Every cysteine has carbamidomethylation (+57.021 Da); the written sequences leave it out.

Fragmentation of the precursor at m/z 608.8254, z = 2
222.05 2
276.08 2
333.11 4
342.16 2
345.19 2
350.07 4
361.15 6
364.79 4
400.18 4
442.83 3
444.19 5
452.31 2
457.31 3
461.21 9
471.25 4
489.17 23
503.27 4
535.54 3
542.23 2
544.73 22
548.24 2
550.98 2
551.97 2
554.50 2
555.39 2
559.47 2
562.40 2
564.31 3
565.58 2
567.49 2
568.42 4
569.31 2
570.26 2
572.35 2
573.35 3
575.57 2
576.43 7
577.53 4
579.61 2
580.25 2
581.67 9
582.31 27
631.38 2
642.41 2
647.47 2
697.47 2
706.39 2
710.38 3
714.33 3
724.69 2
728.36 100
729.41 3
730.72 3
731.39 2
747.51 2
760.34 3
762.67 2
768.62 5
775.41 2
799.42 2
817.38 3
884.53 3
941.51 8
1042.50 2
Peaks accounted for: y3 +VAR = 345.19, y5 +GT = 503.27, y7 +PQ = 728.36, y7^2 = 364.79, y8 +K(+27.99) = 884.53, y8^2 = 442.83, y9 +G = 941.51, y10^2 +F = 544.73, y11^2 +A = 580.25, b4 = 333.11, b5 +K(+27.99) = 489.17, b7 +PQ = 714.33, b11 = 1042.50, y7-H2O = 710.38, a5 = 461.21, y7+i = 729.41
Peptide candidates:
1. GAFGK(+27.99)PQGTVAR (prob. 90%)
Formula: C53H85N17O16
Bond coverage: 8 of 11
Neutral mass: 1215.636 Da
Residues the ladder does not order: P6-Q7, G8-T9, V10-A11

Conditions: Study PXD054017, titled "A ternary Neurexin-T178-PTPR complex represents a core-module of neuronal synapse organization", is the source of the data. Species in the dataset: Mus musculus and Rattus norvegicus. Sample details: material: brain membrane fraction; treatment: affinity purification with anti-GBRG2; method: Orbitrap Elite, CID top10. Protein digestion was performed with trypsin. Fragment tolerance: 0.5 m/z.